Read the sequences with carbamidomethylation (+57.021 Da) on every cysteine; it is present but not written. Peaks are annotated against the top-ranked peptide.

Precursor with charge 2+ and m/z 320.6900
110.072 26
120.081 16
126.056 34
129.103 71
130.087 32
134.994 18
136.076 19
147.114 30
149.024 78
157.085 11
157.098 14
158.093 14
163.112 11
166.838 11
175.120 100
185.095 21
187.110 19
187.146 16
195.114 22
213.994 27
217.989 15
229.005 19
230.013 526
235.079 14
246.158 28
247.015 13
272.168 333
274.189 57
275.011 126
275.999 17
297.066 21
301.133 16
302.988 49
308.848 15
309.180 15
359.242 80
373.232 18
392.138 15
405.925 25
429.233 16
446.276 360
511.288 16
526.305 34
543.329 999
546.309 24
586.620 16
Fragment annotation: {"175.120": "y1", "246.158": "y2", "359.242": "y3", "446.276": "y4", "543.329": "y5", "272.168": "y5 2+", "195.114": "b2", "158.093": "y1-NH3", "526.305": "y5-NH3", "157.098": "internal PS-CO", "185.095": "internal PS"}
First choice: PPSLAR (confidence 0.90)
PTMs: none
Formula: C28H49N9O8
Calculated mass: 639.3704 Da
Precursor mass error: -7.7 ppm
Backbone bonds with an ion: 5 of 5
Precursor neutral mass: 639.365 Da
Stretches of unproven order: none

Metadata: The sample was prepared from Homo sapiens. MS/MS fragmentation: HCD.